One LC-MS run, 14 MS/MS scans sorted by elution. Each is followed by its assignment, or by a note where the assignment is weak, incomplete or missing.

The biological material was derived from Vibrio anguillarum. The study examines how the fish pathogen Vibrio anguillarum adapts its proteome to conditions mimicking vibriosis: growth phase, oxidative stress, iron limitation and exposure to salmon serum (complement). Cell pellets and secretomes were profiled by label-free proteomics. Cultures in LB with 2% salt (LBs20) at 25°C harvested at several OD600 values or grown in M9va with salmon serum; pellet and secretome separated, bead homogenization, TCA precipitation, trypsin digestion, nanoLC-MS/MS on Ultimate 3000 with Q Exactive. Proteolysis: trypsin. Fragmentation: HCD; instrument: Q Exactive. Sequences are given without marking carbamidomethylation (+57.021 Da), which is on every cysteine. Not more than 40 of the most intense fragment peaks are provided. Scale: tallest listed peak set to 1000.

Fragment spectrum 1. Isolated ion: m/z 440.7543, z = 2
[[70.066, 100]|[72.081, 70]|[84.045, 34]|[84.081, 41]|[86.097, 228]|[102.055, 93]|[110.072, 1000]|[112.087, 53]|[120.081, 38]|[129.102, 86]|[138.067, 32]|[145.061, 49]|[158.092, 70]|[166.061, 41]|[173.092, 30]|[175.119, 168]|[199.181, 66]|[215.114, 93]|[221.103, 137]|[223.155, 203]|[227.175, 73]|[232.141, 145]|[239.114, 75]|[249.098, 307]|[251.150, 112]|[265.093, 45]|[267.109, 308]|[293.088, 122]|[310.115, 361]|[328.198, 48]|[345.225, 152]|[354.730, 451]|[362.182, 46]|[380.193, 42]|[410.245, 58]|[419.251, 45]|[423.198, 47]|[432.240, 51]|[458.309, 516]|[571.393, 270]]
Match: [Carbamyl]-EHILLGR
Estimated probability: 90%
Runners-up: none close
Modifications: carbamylation on the N-terminus; Residues the ladder does not order: none
Ion assignments:
84.05 → imm(E-18)
86.10 → imm(L/I)
102.06 → imm(E)
110.07 → imm(H)
112.09 → imm(R-17)
145.06 → a1
158.09 → y1-17
175.12 → y1
199.18 → IL-28 internal
215.11 → y2-17
223.16 → HI-28 internal
227.18 → IL internal
232.14 → y2
251.15 → HI internal
310.12 → b2
328.20 → y3-17
345.23 → y3
354.73 → y6^2
423.20 → b3
432.24 → prec-17^2
458.31 → y4
571.39 → y5

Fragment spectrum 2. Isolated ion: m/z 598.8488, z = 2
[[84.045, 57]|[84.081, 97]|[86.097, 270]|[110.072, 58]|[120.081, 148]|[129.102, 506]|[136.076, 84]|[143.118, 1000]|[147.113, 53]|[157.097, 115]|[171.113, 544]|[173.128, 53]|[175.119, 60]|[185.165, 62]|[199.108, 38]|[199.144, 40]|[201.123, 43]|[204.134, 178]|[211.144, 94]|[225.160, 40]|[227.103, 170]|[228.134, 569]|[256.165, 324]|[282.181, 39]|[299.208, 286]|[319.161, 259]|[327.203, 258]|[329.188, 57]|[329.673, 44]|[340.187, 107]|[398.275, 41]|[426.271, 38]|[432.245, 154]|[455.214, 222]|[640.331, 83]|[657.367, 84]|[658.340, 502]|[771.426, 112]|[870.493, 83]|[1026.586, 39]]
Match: AVGVVIPELN[Deamidated]GK
Estimated probability: 99%
Runners-up: none close
Modifications: deamidation on N10; Residues the ladder does not order: A1-V2, P7-E8
Ion assignments:
84.05 → imm(E-18)
84.08 → imm(K-17)
86.10 → imm(L/I)
129.10 → y1-18
143.12 → a2
147.11 → y1
157.10 → VG internal
171.11 → b2
199.11 → PE-28 internal
199.14 → VV internal
204.13 → y2
211.14 → IP internal
227.10 → PE internal
228.13 → b3
256.17 → VGV internal
299.21 → a4
319.16 → y3
327.20 → b4
329.67 → y6^2
340.19 → IPE internal
398.28 → a5
426.27 → b5
432.25 → y4
455.21 → PELN[Deamidated] internal
640.33 → y6-18
658.34 → y6
771.43 → y7
870.49 → y8
1026.59 → y10

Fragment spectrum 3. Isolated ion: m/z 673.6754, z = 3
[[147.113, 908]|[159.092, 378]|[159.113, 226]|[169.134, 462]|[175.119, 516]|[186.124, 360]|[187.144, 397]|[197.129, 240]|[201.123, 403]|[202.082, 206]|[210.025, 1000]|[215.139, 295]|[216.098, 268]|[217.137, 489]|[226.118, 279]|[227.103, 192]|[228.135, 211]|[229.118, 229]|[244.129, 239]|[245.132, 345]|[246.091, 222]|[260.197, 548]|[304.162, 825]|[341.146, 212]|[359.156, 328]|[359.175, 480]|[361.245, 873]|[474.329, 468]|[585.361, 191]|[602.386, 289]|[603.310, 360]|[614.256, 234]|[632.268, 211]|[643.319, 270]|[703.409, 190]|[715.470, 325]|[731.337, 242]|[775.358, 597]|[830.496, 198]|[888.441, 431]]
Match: DKDWSVQAGSN[Deamidated]DLQITLK
Estimated probability: 70%
Runners-up: DKDWSVQ[Deamidated]AGSNDLQITLK, 20%
Ion assignments (first sequence):
147.11 → y1
159.09 → imm(W)
187.14 → IT-28 internal
197.13 → IT-18 internal
201.12 → DL-28 internal
215.14 → IT internal
216.10 → AGS internal
226.12 → b2-18
227.10 → b2-17
228.14 → VQ internal
229.12 → DL internal
244.13 → b2
260.20 → y2
341.15 → b3-18
359.16 → b3
361.25 → y3
474.33 → y4
585.36 → y5-17
602.39 → y5
614.26 → b5-18
632.27 → b5
715.47 → y6
731.34 → b6
830.50 → y7
888.44 → y16^2

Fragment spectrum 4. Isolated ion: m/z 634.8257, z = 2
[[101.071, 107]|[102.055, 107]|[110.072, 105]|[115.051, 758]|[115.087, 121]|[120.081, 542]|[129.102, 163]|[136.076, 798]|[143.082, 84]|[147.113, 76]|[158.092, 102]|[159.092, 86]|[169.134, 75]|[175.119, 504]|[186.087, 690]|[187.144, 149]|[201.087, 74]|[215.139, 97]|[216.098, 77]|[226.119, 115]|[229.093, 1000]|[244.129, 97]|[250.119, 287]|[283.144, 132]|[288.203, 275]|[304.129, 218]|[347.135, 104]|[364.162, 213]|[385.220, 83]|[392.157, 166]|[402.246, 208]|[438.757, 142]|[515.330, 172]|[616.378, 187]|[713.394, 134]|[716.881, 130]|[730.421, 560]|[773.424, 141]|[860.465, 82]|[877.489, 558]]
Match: [Carbamyl]-ANYFNTLNLR
Estimated probability: 90%
Runners-up: none close
Modifications: carbamylation on the N-terminus; Residues the ladder does not order: none
Ion assignments:
115.05 → b1
120.08 → imm(F)
136.08 → imm(Y)
158.09 → y1-17
175.12 → y1
187.14 → TL-28 internal
215.14 → TL internal
216.10 → NT internal
229.09 → b2
288.20 → y2
364.16 → a3
385.22 → y3-17
392.16 → b3
402.25 → y3
515.33 → y4
616.38 → y5
713.39 → y6-17
730.42 → y6
860.47 → y7-17
877.49 → y7

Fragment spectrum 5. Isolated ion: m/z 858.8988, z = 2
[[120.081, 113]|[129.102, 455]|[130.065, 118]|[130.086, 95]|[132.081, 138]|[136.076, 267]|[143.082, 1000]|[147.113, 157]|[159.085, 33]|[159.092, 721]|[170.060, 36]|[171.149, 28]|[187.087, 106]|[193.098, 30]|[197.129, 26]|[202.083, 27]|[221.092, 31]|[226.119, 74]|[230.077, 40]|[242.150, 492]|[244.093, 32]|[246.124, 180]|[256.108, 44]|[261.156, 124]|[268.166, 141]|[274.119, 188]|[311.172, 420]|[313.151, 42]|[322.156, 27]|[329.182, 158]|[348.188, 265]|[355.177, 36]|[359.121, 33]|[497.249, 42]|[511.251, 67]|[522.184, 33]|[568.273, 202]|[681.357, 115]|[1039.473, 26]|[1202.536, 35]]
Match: [Carbamyl]-VVSWYDNEIGYSNK
Estimated probability: 90%
Runners-up: none close
Modifications: carbamylation on the N-terminus; Residues the ladder does not order: D6-E8
Ion assignments:
129.10 → y1-18
130.09 → y1-17
136.08 → imm(Y)
143.08 → b1
147.11 → y1
159.09 → imm(W)
193.10 → GY-28 internal
202.08 → SN internal
221.09 → GY internal
230.08 → DN internal
242.15 → b2
244.09 → NE internal
246.12 → SW-28 internal
256.11 → SW-18 internal
261.16 → y2
274.12 → SW internal
311.17 → b3-18
329.18 → b3
348.19 → y3
359.12 → DNE internal
497.25 → b4-18
511.25 → y4
522.18 → YDNE internal
568.27 → y5
681.36 → y6
1039.47 → y9
1202.54 → y10

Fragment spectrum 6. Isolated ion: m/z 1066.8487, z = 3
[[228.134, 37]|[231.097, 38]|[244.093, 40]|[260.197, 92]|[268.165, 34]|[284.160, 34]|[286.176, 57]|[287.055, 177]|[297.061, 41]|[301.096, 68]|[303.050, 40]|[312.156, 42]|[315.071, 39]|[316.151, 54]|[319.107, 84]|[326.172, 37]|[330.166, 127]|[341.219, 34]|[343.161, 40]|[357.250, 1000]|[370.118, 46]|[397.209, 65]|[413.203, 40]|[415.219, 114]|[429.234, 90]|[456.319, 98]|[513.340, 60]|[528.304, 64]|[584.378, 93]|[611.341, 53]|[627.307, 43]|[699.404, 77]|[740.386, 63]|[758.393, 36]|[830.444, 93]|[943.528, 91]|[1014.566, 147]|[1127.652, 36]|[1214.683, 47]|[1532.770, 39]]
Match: VVSEITESN[Deamidated]GSSSMASVCGTSLALMDAGVPIK
Estimated probability: 85%
Runners-up: none close
Modifications: deamidation on N9; Residues the ladder does not order: V1-S3, T6-E7, S8-V17, C18-T20, I31-K32
Ion assignments:
228.13 → AGV internal
231.10 → TE internal
244.09 → DAG internal
260.20 → y2
268.17 → b3-18
286.18 → b3
301.10 → CGT-18 internal
312.16 → SEI-18 internal
316.15 → VSE internal
319.11 → CGT internal
330.17 → SEI internal
343.16 → DAGV internal
357.25 → y3
397.21 → b4-18
415.22 → b4
429.23 → VSEI internal
456.32 → y4
513.34 → y5
528.30 → b5
584.38 → y6
611.34 → b6-18
699.40 → y7
740.39 → b7-18
758.39 → b7
830.44 → y8
943.53 → y9
1014.57 → y10
1127.65 → y11
1214.68 → y12
1532.77 → y15

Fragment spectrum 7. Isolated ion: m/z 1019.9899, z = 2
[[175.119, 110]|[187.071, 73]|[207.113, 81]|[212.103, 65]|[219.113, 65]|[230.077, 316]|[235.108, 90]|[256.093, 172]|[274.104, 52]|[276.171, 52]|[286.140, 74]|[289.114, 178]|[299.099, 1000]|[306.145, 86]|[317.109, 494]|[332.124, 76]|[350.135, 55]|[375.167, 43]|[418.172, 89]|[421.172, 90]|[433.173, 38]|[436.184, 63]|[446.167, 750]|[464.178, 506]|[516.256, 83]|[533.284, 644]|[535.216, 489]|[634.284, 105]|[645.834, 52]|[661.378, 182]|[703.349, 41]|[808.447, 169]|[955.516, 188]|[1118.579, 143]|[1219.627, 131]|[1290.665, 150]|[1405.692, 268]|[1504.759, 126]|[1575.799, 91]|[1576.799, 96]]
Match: [Carbamyl]-ADSFAVDATYFFKPNFR
Estimated probability: 90%
Runners-up: none close
Modifications: carbamylation on the N-terminus; Residues the ladder does not order: A1-D2, P14-F16
Ion assignments:
175.12 → y1
187.07 → DA internal
207.11 → SF-28 internal
212.10 → PN internal
219.11 → FA internal
230.08 → b2
235.11 → SF internal
276.17 → FK internal
286.14 → AVD internal
289.11 → a3
299.10 → b3-18
306.15 → SFA internal
317.11 → b3
332.12 → DSF-18 internal
350.14 → DSF internal
421.17 → DSFA internal
436.18 → a4
446.17 → b4-18
464.18 → b4
516.26 → y4-17
533.28 → y4
535.22 → b5
634.28 → b6
645.83 → y10^2
661.38 → y5
703.35 → y11^2
808.45 → y6
955.52 → y7
1118.58 → y8
1219.63 → y9
1290.67 → y10
1405.69 → y11
1504.76 → y12
1575.80 → y13
1576.80 → y13 M+1

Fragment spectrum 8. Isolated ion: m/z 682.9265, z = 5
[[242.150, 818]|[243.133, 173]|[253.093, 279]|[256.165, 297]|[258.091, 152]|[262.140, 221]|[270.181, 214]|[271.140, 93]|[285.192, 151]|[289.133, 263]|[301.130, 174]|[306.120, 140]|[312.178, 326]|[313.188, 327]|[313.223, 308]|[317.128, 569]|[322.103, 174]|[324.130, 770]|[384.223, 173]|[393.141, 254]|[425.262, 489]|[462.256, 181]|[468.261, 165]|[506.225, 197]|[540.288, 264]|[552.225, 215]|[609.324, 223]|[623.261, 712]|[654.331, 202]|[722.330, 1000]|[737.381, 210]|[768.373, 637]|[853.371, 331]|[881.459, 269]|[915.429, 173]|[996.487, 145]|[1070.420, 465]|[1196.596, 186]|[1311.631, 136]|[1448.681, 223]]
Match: DAHPMAVMCGVVGALAAFYHDSLDINNDIHR at M+1
Estimated probability: 99%
Runners-up: none close
Modifications: only the fixed ones; Residues the ladder does not order: D1-H3, P4-M5, C9-G10, V11-A16, A17-Y19, S22-L23, H30-R31
Ion assignments:
242.15 → GAL internal
253.09 → HD internal
256.17 → GVV internal
301.13 → YH internal
306.12 → b3-18
312.18 → y2
313.19 → GVVG internal
317.13 → CGV internal
324.13 → b3
425.26 → y3
540.29 → y4
552.23 → b5
623.26 → b6
654.33 → y5
722.33 → b7
768.37 → y6
853.37 → b8
881.46 → y7
915.43 → y15^2
996.49 → y8
1070.42 → b10
1196.60 → y10
1311.63 → y11
1448.68 → y12

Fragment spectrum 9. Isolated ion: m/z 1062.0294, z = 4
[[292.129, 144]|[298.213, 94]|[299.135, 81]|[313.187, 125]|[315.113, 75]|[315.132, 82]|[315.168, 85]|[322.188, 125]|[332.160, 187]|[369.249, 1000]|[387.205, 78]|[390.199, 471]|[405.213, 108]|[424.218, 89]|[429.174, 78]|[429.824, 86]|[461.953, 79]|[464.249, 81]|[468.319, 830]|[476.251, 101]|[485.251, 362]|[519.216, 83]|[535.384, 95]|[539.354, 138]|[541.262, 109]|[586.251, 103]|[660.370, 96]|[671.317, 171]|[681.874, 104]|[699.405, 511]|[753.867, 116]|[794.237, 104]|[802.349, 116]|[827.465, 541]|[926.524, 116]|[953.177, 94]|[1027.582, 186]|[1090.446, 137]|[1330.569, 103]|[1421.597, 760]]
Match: KLEEHGALANTVVVVASASESAALQYLAPYAGCAMGEYFR at M+1
Estimated probability: 60%
Runners-up: none close
Ion assignments:
292.13 → YAG internal
298.21 → VVV internal
299.14 → y4-17^2
313.19 → ALQ internal
315.17 → NTV internal
322.19 → y2
332.16 → APY internal
369.25 → VVVA internal
405.21 → LQY internal
476.25 → ALQY internal
485.25 → y3
671.32 → y5
681.87 → b13^2
802.35 → y6
1090.45 → y9
1421.60 → y12

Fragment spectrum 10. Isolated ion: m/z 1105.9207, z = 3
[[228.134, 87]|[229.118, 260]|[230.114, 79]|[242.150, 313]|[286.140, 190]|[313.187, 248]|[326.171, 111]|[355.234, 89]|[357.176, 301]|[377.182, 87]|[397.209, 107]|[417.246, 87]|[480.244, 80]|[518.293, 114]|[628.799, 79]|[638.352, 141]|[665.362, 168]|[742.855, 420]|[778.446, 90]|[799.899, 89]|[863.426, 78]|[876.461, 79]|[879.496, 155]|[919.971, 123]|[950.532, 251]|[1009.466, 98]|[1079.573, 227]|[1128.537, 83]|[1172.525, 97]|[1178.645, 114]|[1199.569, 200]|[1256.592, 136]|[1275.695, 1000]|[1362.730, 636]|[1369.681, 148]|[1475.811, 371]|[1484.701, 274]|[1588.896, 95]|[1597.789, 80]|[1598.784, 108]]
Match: VNVYLADHDTAGLDIQILSPVEATLFTLER at M+2
Estimated probability: 99%
Runners-up: none close
Modifications: none; Residues the ladder does not order: V1-V3, Y4-T10, L28-R30
Ion assignments:
229.12 → LD internal
230.11 → TAG internal
242.15 → IQ internal
286.14 → GLD internal
313.19 → b3
326.17 → PVE internal
355.23 → IQI internal
357.18 → DIQ internal
377.18 → NVY internal
397.21 → PVEA internal
417.25 → y3
518.29 → y4
628.80 → b12^2
638.35 → y11^2
665.36 → y5
742.86 → b14^2
778.45 → y6
863.43 → b16^2
879.50 → y7
919.97 → b17^2
950.53 → y8
1009.47 → b9-18
1079.57 → y9
1128.54 → b10
1178.65 → y10
1199.57 → b11
1256.59 → b12
1275.70 → y11
1362.73 → y12
1369.68 → b13
1475.81 → y13
1484.70 → b14
1588.90 → y14
1597.79 → b15
1598.78 → b15 M+1

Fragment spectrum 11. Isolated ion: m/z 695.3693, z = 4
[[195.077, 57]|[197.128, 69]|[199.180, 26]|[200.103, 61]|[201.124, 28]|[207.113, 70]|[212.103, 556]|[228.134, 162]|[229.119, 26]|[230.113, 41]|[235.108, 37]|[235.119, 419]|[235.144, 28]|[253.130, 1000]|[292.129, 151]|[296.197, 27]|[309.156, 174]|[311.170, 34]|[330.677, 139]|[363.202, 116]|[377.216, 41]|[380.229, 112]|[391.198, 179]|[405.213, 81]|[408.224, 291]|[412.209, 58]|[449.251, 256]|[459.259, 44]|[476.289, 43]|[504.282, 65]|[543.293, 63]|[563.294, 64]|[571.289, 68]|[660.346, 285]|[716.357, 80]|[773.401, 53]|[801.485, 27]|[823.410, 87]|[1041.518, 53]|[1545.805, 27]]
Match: VGAYLFVDMAHVAGLIAAGVYPNPVPH
Estimated probability: 90%
Runners-up: none close
Modifications: none; Residues the ladder does not order: V1-A3, F6-G14, L15-V20, P24-V25, P26-H27
Ion assignments:
197.13 → PV internal
200.10 → AAG internal
207.11 → AY-28 internal
212.10 → PN internal
228.13 → b3
235.11 → AY internal
235.12 → y2-18
253.13 → y2
292.13 → GAY internal
309.16 → PNP internal
311.17 → NPV internal
330.68 → y6^2
363.20 → a4
391.20 → b4
405.21 → GAYL internal
408.22 → PNPV internal
412.21 → y7^2
449.25 → y4
476.29 → a5
504.28 → b5
563.29 → y5
660.35 → y6
716.36 → b14^2
823.41 → y7

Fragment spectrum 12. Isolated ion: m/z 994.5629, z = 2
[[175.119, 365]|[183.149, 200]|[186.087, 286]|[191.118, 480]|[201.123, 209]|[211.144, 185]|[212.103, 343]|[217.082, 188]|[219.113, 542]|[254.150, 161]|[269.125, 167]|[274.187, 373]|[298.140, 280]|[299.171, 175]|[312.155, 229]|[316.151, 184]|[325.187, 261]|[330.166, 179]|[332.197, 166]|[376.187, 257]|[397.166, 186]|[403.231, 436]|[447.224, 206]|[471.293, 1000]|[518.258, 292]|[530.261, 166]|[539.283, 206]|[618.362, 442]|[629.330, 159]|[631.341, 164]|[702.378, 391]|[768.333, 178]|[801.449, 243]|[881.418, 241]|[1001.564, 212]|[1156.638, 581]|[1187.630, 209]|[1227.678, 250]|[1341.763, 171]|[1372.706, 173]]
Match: AFLDTVLAPIVNDFPNLK at M+1
Estimated probability: 90%
Runners-up: none close
Modifications: none; Residues the ladder does not order: A1-F2, T5-L7, P9-D13, P15-K18
Ion assignments:
191.12 → a2
219.11 → b2
298.14 → DTV-18 internal
312.16 → LDT-18 internal
316.15 → DTV internal
325.19 → PNL internal
330.17 → LDT internal
332.20 → b3
376.19 → FLD internal
447.22 → b4
471.29 → y4
530.26 → b5-18
539.28 → PIVND internal
618.36 → y5
629.33 → b6-18
1156.64 → y10
1227.68 → y11

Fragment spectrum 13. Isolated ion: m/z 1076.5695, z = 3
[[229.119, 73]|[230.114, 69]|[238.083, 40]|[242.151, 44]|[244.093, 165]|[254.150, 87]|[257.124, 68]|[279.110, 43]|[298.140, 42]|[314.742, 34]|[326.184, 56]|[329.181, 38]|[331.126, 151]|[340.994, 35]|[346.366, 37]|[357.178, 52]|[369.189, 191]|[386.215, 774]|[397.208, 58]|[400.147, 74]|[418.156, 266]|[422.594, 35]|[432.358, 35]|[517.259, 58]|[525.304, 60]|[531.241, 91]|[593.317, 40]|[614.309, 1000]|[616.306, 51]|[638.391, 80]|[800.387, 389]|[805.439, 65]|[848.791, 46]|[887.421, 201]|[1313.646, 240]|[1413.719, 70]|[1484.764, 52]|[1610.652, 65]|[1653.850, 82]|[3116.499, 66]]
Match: SSQDISVFAPVGSALLGLAVGQQLSWPMPGGR at M+2
Estimated probability: 90%
Runners-up: none close
Modifications: none; Residues the ladder does not order: S1-D4, S6-L16, G17-V20, G21-L24, P29-R32
Ion assignments:
229.12 → DI internal
242.15 → QL internal
244.09 → QD internal
254.15 → PVG internal
257.12 → QQ internal
329.18 → QLS internal
331.13 → SQD internal
357.18 → QDI internal
369.19 → y4-17
386.22 → y4
400.15 → b4-18
418.16 → b4
517.26 → y5
525.30 → PVGSAL internal
531.24 → b5
614.31 → y6
800.39 → y7
887.42 → y8
1313.65 → y12
1653.85 → y16

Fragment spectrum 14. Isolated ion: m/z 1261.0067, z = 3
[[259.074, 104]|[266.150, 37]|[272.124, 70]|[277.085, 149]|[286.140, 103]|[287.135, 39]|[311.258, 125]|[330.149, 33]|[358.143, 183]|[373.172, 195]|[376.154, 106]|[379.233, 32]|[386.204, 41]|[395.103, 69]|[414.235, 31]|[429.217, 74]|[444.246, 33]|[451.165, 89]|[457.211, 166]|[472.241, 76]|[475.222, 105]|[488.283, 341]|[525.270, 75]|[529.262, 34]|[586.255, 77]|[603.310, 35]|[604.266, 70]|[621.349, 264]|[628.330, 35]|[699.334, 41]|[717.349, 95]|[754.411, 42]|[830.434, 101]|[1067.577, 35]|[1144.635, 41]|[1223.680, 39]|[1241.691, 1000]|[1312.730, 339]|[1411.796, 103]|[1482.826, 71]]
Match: EM[Oxidation]VVELLNGLNAELEGVTGVDVAVAPPALFIDLAER at M+1
Estimated probability: 75%
Runners-up: EM[Oxidation]VVELLN[Deamidated]GLNAELEGVTGVDVAVAPPALFIDLAER, 10%
The 1 Da shift has two readings: isotope or deamidation.
Ion assignments (first sequence):
259.07 → b2-18
266.15 → APP internal
272.12 → GVD internal
277.09 → b2
286.14 → EGV internal
287.14 → y2-17
358.14 → b3-18
373.17 → TGVD internal
376.15 → b3
379.23 → PPAL internal
457.21 → b4-18
475.22 → b4
488.28 → y4
586.26 → b5-18
603.31 → y5
604.27 → b5
621.35 → y11^2
699.33 → b6-18
717.35 → b6
830.43 → b7
1144.64 → y10
1223.68 → y11-18
1241.69 → y11
1312.73 → y12
1411.80 → y13
1482.83 → y14